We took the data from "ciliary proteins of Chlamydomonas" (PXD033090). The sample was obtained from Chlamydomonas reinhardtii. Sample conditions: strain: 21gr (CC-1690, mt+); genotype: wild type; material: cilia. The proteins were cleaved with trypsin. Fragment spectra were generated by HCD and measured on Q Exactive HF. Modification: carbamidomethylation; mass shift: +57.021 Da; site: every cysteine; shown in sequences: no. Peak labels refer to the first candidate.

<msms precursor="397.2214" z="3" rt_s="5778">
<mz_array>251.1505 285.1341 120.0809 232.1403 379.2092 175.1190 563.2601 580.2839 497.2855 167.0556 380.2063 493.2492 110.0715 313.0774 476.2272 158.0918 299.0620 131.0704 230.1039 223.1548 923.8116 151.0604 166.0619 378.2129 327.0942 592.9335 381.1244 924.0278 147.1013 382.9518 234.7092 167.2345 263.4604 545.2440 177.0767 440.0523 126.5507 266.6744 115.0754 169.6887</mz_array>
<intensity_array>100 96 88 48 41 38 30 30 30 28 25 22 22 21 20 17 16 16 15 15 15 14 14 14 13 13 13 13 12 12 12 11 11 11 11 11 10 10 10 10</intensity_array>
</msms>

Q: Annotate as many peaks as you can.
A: 175.1190 [y1] | 232.1403 [y2] | 379.2092 [y3] | 493.2492 [y4] | 580.2839 [y5] | 285.1341 [b2] | 497.2855 [b4] | 158.0918 [y1-NH3] | 476.2272 [y4-NH3] | 563.2601 [y5-NH3] | 380.2063 [b3-H2O] | 223.1548 [internal HI-CO] | 251.1505 [internal HI] | 110.0715 [H immonium] | 120.0809 [F immonium]

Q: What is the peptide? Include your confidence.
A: FHIVLSNFGR
Match confidence: 0.99